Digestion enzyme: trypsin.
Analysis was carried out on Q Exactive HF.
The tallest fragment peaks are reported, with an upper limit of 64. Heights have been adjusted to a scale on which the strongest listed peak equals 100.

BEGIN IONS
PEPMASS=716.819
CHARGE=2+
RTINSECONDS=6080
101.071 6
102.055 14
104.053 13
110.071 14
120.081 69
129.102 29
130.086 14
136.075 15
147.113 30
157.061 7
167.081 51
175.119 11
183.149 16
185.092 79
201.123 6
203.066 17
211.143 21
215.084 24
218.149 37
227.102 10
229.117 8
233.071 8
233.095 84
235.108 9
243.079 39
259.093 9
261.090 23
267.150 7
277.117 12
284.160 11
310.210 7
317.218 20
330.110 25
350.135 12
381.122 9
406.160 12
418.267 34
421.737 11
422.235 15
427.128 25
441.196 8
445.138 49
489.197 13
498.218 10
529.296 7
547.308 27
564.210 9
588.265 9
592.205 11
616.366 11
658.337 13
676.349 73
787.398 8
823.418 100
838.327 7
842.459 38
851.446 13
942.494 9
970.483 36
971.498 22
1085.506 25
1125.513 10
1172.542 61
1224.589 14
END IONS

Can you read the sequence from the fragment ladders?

Charge 2+ and m/z 716.819 put the neutral mass of the precursor at 1431.623 Da.

y series, C-terminal residue first, counted from water plus a proton (19.018):
y1 147.113: +128.095 = K
y2 218.149: +71.036 = A
y3 317.218: +99.069 = V
y4 418.267: +101.049 = T
y5 547.308: +129.041 = E
y6 676.349: +129.041 = E
y7 823.418: +147.069 = F
y8 970.483: +147.065 = F
y9 1085.506: +115.023 = D
y10 1172.542: +87.036 = S
Remaining mass between the last y ion and MH+: 260.09 = tentatively E + M, order unknown

These singly charged ions give only part of the sequence: (260.09 Da)SDFFEETVAK.

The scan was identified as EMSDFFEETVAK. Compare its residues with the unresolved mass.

Gap 260.09 -> EM (260.083)
Whole peptide: calculated 1431.623 Da, measured 1431.623.

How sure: high
Ions assigned: 823.418: y7, 233.095: a2, 676.349: y6, 120.081: F immonium, 1172.542: y10, 445.138: b4-18, 243.079: b2-18, 218.149: y2, 970.483: y8, 418.267: y4, 147.113: y1, 129.102: y1-18, 547.308: y5, 330.110: b3-18, 1085.506: y9, 261.090: b2, 317.218: y3, 203.066: SD internal, 130.086: y1-17, 102.055: a1, 658.337: y6-18, 104.053: M immonium, 277.117: FE internal, 406.160: FEE internal, 350.135: SDF internal, 592.205: b5-18, 259.093: EE internal, 529.296: y5-18, 201.123: y2-17